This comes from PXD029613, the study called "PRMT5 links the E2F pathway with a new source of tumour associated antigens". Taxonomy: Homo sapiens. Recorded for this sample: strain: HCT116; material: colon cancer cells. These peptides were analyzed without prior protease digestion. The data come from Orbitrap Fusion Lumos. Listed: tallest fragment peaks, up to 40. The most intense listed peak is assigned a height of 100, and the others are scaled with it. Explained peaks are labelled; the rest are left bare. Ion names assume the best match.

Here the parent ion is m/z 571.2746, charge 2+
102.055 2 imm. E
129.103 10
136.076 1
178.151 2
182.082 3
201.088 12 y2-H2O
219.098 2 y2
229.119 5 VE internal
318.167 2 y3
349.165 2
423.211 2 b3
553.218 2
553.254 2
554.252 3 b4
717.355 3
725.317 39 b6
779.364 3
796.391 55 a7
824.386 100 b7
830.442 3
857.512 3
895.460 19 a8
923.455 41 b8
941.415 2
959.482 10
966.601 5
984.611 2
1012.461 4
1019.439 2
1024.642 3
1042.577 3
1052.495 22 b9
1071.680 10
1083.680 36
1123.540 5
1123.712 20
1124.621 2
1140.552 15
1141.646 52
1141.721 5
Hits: {"REHMGNVVEA": 0.99}
Elemental formula: C46H76N16O16S; Mass error: +0.0 ppm; Share of listed intensity explained: 59%; Bond coverage: 6 of 9; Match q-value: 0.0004; Protein: Huntingtin-interacting protein K (HYPK, Q9NX55); Residues: 106-115; Protein's organism: Homo sapiens
Likely also present: KTERSDLEY, 2+, precursor 570.78. Ions: 182.082 y1; 717.355 b6; 830.442 b7; 959.482 b8; 1012.461 y8